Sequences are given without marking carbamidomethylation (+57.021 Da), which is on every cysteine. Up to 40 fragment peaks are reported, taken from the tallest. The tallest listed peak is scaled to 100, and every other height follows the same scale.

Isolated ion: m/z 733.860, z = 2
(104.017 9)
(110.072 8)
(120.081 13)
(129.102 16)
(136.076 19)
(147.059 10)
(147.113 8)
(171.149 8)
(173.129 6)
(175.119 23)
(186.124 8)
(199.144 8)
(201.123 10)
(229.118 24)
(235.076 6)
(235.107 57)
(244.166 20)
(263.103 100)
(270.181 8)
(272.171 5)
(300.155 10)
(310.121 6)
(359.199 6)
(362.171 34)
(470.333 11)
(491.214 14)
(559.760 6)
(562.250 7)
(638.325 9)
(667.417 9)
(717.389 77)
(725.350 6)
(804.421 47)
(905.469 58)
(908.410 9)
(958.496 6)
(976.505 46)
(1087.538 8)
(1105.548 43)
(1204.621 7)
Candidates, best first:
- DFVEATSPSGTTVR - almost certain
Modified residues: none; Theoretical neutral mass: 1465.7049 Da; Explained intensity: 77%; Backbone bonds with an ion: 7 of 13; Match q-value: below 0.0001; Species: Ectocarpus siliculosus; Precursor neutral mass: 1465.705 Da
Peak annotations: 175.119 (y1), 717.389 (y7), 359.199 (y7++), 804.421 (y8), 905.469 (y9), 976.505 (y10), 1105.548 (y11), 1204.621 (y12), 263.103 (b2), 362.171 (b3), 491.214 (b4), 562.250 (b5), 958.496 (y10-H2O), 1087.538 (y11-H2O), 235.107 (a2), 725.350 (parent-NH3++), 173.129 (internal TV-CO), 201.123 (internal TV), 229.118 (internal VE), 300.155 (internal VEA), 120.081 (imm. F)

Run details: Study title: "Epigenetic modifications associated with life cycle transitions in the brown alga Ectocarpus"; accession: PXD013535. Material from Ectocarpus siliculosus was analysed. Experimental condition: strain: Ec32; material: histones from isolated nuclei; extract: acid-extracted histones, SDS-PAGE gel band, protease digest. The digestion used trypsin. Instrument and fragmentation method: Q Exactive HF-X, HCD.